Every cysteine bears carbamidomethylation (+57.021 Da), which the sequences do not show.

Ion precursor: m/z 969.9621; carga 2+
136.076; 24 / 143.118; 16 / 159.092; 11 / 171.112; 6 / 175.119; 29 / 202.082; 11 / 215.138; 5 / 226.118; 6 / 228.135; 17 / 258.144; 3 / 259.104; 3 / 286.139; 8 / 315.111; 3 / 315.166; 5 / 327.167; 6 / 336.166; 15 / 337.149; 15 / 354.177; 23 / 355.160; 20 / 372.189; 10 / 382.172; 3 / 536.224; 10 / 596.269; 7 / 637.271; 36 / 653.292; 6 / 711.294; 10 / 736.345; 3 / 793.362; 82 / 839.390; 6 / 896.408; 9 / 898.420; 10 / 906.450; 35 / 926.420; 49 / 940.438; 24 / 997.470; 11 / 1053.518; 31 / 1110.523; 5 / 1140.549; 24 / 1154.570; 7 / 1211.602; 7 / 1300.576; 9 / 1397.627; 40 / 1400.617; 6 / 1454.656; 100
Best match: LNSGIGPCSFIGVTCNSR
Match confidence: secure, 99%
Chemical formula: C80H131N25O27S2
Theoretical neutral mass: 1937.9088 Da
Error: +0.5 ppm
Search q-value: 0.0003
Order taken from the database: L1-N2, C15-S17
Fragment ions: 143.118: int. GI-CO, 171.112: int. GI, 175.119: y1+, 202.082: int. NS, 228.135: b2+, 258.144: int. SGI, 259.104: int. NSG, 315.111: int. GPC, 315.166: b3+, 354.177: b4-H2O+, 355.160: b4-NH3+, 372.189: b4+, 536.224: y4+, 637.271: y5+, 736.345: y6+, 793.362: y7+, 906.450: y8+, 1053.518: y9+, 1140.549: y10+, 1300.576: y11+, 1397.627: y12+, 1454.656: y13+

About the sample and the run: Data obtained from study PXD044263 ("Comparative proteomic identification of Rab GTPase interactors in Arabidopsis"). Origin (species): Arabidopsis thaliana. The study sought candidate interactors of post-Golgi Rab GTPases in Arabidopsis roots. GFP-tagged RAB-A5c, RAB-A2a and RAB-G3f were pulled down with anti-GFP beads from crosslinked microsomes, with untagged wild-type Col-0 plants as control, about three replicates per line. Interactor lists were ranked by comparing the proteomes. Protease for the digest: trypsin. Instrument for these spectra: Q Exactive.